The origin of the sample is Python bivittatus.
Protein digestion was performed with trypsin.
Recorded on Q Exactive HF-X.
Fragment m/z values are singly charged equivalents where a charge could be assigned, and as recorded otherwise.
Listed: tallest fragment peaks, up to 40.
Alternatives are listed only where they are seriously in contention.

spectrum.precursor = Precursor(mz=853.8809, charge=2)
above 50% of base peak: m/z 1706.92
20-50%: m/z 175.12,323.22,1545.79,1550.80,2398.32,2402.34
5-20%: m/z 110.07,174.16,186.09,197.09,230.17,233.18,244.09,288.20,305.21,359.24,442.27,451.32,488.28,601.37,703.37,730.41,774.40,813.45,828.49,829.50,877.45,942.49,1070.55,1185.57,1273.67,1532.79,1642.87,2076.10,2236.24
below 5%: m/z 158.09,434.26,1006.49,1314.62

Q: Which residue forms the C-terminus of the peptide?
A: Arginine (R).

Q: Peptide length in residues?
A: Residues: 14.

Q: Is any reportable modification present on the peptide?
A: Yes. Mods: acetylation on the N-terminus and oxidation on M8.

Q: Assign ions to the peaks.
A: 175.12 (y1), 288.20 (y2), 359.24 (y3), 488.28 (y4), 601.37 (y5), 730.41 (y6), 877.45 (y7), 1006.49 (y8), 158.09 (y1-NH3), 813.45 (y7-CH4SO), 942.49 (y8-CH4SO), 1070.55 (y9-CH4SO), 1185.57 (y10-CH4SO), 1314.62 (y11-CH4SO), 197.09 (b2-H2O)

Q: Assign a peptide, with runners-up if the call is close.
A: (ac)-TANEDQEM(ox)ELEALR
Est. probability: 99%

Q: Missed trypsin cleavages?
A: No, none.

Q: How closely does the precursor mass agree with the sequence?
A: A theoretical m/z of 853.8805 puts the error at +0.4 ppm.